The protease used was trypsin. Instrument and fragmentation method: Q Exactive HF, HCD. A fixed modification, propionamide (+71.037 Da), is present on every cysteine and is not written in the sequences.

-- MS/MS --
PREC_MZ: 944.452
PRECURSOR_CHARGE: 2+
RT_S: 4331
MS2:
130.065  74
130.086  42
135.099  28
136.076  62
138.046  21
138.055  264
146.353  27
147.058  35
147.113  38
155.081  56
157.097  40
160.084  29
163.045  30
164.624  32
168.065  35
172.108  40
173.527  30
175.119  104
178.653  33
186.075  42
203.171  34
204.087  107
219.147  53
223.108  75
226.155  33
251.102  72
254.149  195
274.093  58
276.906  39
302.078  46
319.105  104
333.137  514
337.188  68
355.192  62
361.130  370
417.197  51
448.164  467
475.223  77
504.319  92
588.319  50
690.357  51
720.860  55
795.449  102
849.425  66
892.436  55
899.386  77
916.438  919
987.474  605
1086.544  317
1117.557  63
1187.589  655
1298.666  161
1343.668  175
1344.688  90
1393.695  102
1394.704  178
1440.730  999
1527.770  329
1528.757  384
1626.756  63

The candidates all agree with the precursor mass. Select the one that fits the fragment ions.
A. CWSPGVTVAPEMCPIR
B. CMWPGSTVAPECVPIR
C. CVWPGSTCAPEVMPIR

The answer is A. Matched b and y ions by option: 11 for A, 1 for B and 3 for C.

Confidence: high, 99%
Fragment ions:
- a1, 147.058
- PG internal, 155.081
- GV internal, 157.097
- y1, 175.119
- PGV internal, 254.149
- a2, 333.137
- b2, 361.130
- b3, 448.164
- y13(2+), 720.860
- y7, 916.438
- y8, 987.474
- y9, 1086.544
- y10, 1187.589
- y12, 1343.668
- y13, 1440.730
- y14, 1527.770